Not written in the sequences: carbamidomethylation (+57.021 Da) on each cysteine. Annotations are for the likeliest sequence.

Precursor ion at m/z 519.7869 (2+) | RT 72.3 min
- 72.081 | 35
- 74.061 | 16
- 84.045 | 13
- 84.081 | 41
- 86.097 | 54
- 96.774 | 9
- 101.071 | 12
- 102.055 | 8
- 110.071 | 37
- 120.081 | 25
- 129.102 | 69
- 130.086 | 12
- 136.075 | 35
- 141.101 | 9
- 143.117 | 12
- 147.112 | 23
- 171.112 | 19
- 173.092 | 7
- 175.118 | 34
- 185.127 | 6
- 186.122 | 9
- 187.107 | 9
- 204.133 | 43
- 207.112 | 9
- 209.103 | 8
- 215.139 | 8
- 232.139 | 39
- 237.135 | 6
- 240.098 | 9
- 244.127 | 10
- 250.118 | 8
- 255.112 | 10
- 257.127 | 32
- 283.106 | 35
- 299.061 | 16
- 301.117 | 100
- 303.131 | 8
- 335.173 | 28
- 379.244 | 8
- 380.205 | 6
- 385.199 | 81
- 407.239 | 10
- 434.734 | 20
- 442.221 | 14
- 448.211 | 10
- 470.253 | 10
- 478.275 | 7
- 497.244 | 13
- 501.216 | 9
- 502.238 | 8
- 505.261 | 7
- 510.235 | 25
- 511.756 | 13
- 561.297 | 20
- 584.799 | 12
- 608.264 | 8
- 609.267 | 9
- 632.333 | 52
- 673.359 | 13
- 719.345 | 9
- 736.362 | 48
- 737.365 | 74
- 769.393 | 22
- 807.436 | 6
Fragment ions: 72.081 -> immonium V, 74.061 -> immonium T, 86.097 -> immonium L/I, 110.071 -> immonium H, 143.117 -> a2, 171.112 -> b2, 175.118 -> y1, 232.139 -> y2, 379.244 -> a4, 385.199 -> y7²⁺, 407.239 -> b4, 434.734 -> y8²⁺, 448.211 -> y4, 470.253 -> y9²⁺, 478.275 -> b5, 561.297 -> y5, 632.333 -> y6, 769.393 -> y7, 807.436 -> b8
Best match: VAVHAITDGR
Conf.: confident, 99%
Other candidates: none close
Mods: none
Calculated mass: 1037.5618 Da
Precursor error: -2.4 ppm
Explained intensity: 36%
Cleavages seen: 8 of 9
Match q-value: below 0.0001
Measured neutral mass: 1037.559 Da
Residues whose order the peaks leave open: T7-D8

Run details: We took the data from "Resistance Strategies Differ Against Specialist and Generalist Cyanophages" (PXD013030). Sample details: organism: Synechococcus; treatment: cyanophage infection. The sample was digested using trypsin. Instrument and fragmentation method: Q Exactive, HCD.